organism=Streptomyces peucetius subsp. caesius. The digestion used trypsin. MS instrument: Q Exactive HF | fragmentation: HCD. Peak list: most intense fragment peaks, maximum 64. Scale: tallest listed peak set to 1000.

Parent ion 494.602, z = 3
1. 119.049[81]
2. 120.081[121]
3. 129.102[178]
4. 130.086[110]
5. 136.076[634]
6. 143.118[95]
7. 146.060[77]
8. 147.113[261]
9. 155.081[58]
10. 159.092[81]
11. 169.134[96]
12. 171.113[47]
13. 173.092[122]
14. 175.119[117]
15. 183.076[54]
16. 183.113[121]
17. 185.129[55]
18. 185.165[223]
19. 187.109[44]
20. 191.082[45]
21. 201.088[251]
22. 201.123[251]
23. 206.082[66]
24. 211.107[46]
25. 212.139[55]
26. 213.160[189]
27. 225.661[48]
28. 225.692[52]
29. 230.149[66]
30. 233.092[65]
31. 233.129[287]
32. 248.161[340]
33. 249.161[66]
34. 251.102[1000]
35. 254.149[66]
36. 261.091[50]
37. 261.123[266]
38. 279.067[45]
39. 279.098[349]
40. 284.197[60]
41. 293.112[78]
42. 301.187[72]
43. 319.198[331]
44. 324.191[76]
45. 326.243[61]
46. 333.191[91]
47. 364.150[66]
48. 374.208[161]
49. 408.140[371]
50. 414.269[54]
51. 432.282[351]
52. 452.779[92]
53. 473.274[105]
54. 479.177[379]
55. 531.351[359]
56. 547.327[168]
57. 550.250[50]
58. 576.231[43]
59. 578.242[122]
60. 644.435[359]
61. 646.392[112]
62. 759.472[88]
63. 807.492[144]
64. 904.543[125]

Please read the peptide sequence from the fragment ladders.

At charge 3+, a precursor m/z of 494.602 gives a neutral mass of 1480.784 Da.

Take water plus a proton (19.018) as the start and read the y series from the C-terminus:
y1 147.113: +128.095 = K
y2 248.161: +101.048 = T
y3 319.198: +71.037 = A
y4 432.282: +113.084 = L/I
y5 531.351: +99.069 = V
y6 644.435: +113.084 = L/I
y7 807.492: +163.057 = Y
y8 904.543: +97.051 = P
Subtract the last y ion from the whole peptide (MH+): 577.25 = an unresolved gap

b ladder (N-terminus first), start = proton (1.007):
b2 279.098: +278.091 = a gap, perhaps D + Y, or F + M, or M + M(+15.99)
b3 408.140: +129.042 = E
b4 479.177: +71.037 = A
b5 578.242: +99.065 = V

Reading, N- to C-terminus: (278.091 Da)EAVPYLVLATK (unresolved stretches are given as masses). L = Leu or Ile.

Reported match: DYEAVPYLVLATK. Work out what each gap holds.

Gap 278.091 -> DY (278.090)
Peptide mass: 1480.781 Da (calculated).

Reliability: 99%
Annotated peaks: [(147.113, "y_1"), (248.161, "y_2"), (319.198, "y_3"), (432.282, "y_4"), (531.351, "y_5"), (644.435, "y_6"), (807.492, "y_7"), (904.543, "y_8"), (452.779, "y_8^2"), (279.098, "b_2"), (408.140, "b_3"), (479.177, "b_4"), (578.242, "b_5"), (129.102, "y_1-H2O"), (130.086, "y_1-NH3"), (230.149, "y_2-H2O"), (301.187, "y_3-H2O"), (414.269, "y_4-H2O"), (261.091, "b_2-H2O"), (251.102, "a_2"), (550.250, "a_5"), (143.118, "int AV-CO"), (155.081, "int AT-H2O"), (171.113, "int AV"), (173.092, "int AT"), (183.076, "int EA-H2O"), (185.129, "int LA"), (185.165, "int LV-CO"), (201.088, "int EA"), (213.160, "int LV"), (233.129, "int PY-CO"), (261.123, "int PY"), (284.197, "int VLA"), (293.112, "int YE"), (326.243, "int LVL"), (364.150, "int YEA"), (374.208, "int PYL"), (473.274, "int VPYL"), (136.076, "immonium Y")]